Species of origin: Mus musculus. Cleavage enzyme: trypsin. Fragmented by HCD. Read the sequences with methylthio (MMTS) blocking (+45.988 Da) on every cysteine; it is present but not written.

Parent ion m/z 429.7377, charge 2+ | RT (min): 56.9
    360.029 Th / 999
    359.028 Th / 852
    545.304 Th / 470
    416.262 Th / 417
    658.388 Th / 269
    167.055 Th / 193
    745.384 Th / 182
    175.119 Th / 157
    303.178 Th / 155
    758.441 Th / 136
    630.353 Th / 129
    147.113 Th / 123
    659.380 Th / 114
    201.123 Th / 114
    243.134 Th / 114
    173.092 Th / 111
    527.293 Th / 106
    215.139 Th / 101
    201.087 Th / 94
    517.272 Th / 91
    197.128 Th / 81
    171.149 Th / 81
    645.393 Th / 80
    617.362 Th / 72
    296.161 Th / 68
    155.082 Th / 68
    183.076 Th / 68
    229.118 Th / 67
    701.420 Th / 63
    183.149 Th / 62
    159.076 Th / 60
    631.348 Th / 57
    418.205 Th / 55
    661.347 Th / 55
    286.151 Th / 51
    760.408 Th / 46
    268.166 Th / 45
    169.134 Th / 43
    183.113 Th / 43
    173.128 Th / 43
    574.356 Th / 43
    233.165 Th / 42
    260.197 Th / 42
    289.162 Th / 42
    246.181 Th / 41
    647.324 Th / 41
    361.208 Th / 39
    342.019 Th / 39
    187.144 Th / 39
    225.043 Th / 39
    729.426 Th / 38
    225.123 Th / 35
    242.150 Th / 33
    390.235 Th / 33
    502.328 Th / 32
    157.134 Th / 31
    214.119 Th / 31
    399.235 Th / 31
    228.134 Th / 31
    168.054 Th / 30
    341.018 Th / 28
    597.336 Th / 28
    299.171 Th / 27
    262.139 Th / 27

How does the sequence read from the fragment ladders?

The 2+ precursor ion, m/z 429.7377, has neutral mass 857.461 Da.

y series | from C-terminus | start H2O + H+ (19.018):
y1 175.119: +156.101 = R
y2 303.178: +128.059 = Q
y3 416.262: +113.084 = L/I
y4 545.304: +129.042 = E
y5 658.388: +113.084 = L/I
y6 729.426: +71.038 = A
How far from the last y ion to MH+? 129.04 = E

The spectrum matches EALELQR, whose calculated mass is 857.461 Da. The ladders do not distinguish L from I.

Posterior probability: 99%
Fragment annotation:
y1	175.119
y2	303.178
y3	416.262
y4	545.304
y5	658.388
y6	729.426
b2	201.087
y2-NH3	286.151
y3-NH3	399.235
y4-H2O	527.293
b2-H2O	183.076
b3-H2O	296.161
a2	173.092